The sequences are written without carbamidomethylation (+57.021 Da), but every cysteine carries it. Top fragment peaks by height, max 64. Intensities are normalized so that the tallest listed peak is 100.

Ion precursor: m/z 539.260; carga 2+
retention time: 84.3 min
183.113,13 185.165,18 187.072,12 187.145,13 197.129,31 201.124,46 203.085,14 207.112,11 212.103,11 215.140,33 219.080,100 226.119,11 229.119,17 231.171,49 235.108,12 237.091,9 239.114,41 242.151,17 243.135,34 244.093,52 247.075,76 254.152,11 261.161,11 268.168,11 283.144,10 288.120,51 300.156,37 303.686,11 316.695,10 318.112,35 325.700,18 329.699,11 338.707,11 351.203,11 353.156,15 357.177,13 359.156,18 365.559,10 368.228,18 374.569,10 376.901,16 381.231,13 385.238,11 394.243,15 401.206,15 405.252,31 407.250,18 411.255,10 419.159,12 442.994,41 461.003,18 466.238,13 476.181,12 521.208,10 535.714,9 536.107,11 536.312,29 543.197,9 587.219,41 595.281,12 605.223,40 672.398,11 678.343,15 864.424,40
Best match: DMATGEIEVL 99%
Modifications: none
Elemental formula: C45H76N10O18S
Explained intensity: 35%
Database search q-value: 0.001
Observed mass: 1076.505 Da
Specificity: one end was not made by the enzyme
Interpreted peaks:
219.080 a2
247.075 b2
288.120 internal-TGE
231.171 y2
587.219 b6-H2O
605.223 b6
300.156 internal-GEI
318.112 b3
359.156 internal-ATGE
401.206 internal-TGEI
419.159 b4
476.181 b5

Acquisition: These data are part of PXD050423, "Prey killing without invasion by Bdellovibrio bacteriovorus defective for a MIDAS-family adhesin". Sample conditions: organism: Escherichia coli prey with Bdellovibrio bacteriovorus predator; strain: B. bacteriovorus HD100 Δbd0875 on E. coli S17-1; material: empty bdelloplasts enriched by Percoll gradient; genotype: predator deletion of bd0875 (MIDAS adhesin). The protein sample was treated with trypsin for digestion. MS/MS on Q Exactive, fragmentation by HCD.